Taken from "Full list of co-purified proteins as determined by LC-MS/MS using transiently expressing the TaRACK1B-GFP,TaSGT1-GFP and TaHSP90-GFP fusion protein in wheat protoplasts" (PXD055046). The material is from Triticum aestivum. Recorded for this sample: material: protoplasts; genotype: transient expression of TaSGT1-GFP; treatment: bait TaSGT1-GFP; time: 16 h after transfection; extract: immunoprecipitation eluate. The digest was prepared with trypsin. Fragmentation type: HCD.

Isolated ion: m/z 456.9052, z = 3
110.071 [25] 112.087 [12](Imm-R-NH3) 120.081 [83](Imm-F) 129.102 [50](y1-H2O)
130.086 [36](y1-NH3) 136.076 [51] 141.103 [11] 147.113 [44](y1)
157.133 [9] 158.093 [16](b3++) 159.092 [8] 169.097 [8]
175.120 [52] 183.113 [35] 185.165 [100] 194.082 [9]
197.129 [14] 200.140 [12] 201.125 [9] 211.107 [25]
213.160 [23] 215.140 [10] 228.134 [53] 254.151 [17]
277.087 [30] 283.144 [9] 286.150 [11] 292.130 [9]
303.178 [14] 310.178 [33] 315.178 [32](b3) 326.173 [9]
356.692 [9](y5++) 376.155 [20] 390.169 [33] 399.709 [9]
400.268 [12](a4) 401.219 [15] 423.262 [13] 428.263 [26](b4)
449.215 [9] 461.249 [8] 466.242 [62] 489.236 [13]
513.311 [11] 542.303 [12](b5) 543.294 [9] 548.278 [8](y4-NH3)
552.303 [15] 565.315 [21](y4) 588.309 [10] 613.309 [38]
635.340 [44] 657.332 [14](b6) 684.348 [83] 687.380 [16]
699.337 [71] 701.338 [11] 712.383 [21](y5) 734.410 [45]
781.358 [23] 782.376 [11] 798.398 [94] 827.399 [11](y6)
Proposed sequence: RASLNDFDRFK, probability 99%
Modifications: none | Formula: C60H93N19O18 | Error: -0.6 ppm | Matched intensity: 25% | Backbone bonds with an ion: 6 of 10 | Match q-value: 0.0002 | Observed mass: 1367.694 Da | Order not fixed by the main ion series: R1-S3, D8-F10